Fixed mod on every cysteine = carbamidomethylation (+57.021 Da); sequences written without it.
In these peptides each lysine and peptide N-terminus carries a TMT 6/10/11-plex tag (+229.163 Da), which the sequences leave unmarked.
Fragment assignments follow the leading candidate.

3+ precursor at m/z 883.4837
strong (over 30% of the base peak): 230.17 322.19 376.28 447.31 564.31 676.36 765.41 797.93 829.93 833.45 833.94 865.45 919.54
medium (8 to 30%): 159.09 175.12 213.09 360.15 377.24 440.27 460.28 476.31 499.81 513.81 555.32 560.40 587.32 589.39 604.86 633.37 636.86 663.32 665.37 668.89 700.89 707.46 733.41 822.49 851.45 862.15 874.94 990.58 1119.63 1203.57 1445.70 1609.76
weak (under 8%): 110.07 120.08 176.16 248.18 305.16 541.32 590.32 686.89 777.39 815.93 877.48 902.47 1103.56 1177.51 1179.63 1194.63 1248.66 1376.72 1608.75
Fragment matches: {"376.28": "y1 +K", "447.31": "y2 +A", "560.40": "y3 +L", "707.46": "y4 +F", "822.49": "y5 +D", "919.54": "y6 +P", "460.28": "y6(2+)", "990.58": "y7 +A", "1119.63": "y8 +E", "1248.66": "y9 +E", "1376.72": "y11 +GA", "440.27": "b3(2+) +KYE", "513.81": "b4(2+) +F", "587.32": "b5(2+) +M[+15.9949]", "636.86": "b6(2+) +V", "665.37": "b7(2+) +G", "700.89": "b8(2+) +A", "765.41": "b9(2+) +E", "829.93": "b10(2+) +E", "865.45": "b11(2+) +A", "862.15": "parent-CH4SO(3+)", "877.48": "parent-H2O(3+)", "213.09": "internal PD", "360.15": "internal PDF", "120.08": "imm(F)", "230.17": "tag ion"}
Sequences that fit:
* KYEFM[+15.9949]VGAEEAPDFLAK (prob. 99%)
PTMs: oxidation on M5
Formula: C114[13C]12H193N22[15N]3O34S
Calculated mass: 2647.4176 Da
Error: +4.4 ppm
Matched intensity: 53%
Backbone bonds with an ion: 14 of 16
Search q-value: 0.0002
From protein: GAK system XXXCH domain-containing protein (DQK91_12515, A0A6P1ZH89)
Species: Oceanidesulfovibrio marinus
Measured neutral mass: 2647.429 Da

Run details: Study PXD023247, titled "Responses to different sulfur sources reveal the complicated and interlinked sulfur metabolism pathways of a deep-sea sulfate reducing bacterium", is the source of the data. Species: Oceanidesulfovibrio marinus. Recorded for this sample: run type: fraction series; strain: CS1; material: cells. Protein cleavage by trypsin. Run on Q Exactive Plus, fragmented with HCD.